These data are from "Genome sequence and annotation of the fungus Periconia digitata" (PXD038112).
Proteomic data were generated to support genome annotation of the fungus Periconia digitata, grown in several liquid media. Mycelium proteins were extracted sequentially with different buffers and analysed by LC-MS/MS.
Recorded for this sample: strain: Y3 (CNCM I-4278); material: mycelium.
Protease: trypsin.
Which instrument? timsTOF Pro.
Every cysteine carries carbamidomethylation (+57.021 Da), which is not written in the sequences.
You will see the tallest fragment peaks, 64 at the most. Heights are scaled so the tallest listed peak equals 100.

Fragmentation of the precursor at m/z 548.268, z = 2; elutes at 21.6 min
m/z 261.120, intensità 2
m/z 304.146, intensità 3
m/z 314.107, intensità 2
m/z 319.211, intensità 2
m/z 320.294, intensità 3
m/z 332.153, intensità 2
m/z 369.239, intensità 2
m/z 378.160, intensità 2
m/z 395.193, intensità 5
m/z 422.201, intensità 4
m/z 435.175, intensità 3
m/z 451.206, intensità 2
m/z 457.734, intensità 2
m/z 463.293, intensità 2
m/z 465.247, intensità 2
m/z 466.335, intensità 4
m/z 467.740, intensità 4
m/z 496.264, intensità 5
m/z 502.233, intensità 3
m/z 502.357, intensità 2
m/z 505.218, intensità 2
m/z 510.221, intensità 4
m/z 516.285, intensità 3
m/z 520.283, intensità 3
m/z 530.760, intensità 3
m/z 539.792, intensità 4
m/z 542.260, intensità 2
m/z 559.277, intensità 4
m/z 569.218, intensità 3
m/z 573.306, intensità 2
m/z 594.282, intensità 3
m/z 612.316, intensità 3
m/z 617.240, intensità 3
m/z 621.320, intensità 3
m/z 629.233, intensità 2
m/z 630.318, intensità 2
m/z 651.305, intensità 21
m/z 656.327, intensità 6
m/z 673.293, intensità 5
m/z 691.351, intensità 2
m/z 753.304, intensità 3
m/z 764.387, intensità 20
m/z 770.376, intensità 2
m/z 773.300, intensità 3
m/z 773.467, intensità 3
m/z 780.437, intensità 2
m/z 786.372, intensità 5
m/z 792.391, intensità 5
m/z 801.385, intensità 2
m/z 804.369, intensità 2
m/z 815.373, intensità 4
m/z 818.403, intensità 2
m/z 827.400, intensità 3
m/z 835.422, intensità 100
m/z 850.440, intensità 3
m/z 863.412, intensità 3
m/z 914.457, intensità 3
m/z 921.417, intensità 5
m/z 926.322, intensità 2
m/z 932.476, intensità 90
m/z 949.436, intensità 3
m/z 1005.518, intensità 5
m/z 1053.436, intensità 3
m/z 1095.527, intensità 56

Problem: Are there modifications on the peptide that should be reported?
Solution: No modifications to list.

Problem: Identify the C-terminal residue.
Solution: Lysine (K).

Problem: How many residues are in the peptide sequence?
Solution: The peptide is 9 residues long.

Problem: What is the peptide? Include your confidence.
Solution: YPALNNFEK
Assignment confidence: 99%
Runners-up: none found

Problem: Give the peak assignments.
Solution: 261.120 -> b2 | 332.153 -> b3 | 457.734 -> y8-H2O 2+ | 542.260 -> b5-NH3 | 559.277 -> b5 | 651.305 -> y5 | 764.387 -> y6 | 818.403 -> y7-NH3 | 835.422 -> y7 | 914.457 -> y8-H2O | 932.476 -> y8 | 949.436 -> b8

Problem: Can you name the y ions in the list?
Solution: y5, y6, y7 and y8.

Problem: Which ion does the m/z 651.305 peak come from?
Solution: The peak at m/z 651.305 belongs to y5, i.e. the last 5 residues (NNFEK), charge 1+.

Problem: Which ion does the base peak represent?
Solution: For m/z 835.422, the assignment is y7: the last 7 residues (ALNNFEK), charge 1+.

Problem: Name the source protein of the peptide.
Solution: Protein YOP1 (PDIGIT_LOCUS6518, A0A9W4UFR1), residues 21 to 29.